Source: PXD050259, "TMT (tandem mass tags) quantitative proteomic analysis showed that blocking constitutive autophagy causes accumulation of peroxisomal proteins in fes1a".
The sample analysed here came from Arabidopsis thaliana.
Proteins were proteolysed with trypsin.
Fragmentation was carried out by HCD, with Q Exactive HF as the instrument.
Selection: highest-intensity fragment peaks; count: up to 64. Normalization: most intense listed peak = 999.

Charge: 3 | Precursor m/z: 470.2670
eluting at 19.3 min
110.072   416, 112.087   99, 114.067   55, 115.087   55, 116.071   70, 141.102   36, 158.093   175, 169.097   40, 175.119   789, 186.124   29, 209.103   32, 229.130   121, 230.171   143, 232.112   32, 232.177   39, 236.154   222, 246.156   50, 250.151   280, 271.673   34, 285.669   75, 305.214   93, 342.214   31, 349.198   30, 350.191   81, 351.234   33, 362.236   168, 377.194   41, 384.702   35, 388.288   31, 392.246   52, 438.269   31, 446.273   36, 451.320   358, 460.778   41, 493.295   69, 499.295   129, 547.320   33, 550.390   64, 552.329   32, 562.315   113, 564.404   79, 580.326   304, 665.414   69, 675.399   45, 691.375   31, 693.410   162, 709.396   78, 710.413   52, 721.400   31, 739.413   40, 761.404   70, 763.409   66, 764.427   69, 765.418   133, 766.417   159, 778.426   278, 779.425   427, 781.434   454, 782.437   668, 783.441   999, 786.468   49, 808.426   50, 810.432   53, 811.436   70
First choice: [+304.2071]-GHAEC[+57.0215]VK[+304.2071] (confident, 99%)
Calculated monoisotopic mass: 1407.7790 Da
Precursor mass error: +0.1 ppm
Backbone bonds with an ion: 6 of 6
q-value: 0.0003
Assignments: 110.072 Imm-H, 250.151 b2²⁺, 285.669 b3²⁺, 305.214 tag ion, 350.191 b4²⁺, 362.236 b1, 451.320 y1, 499.295 b2, 550.390 y2, 710.413 y3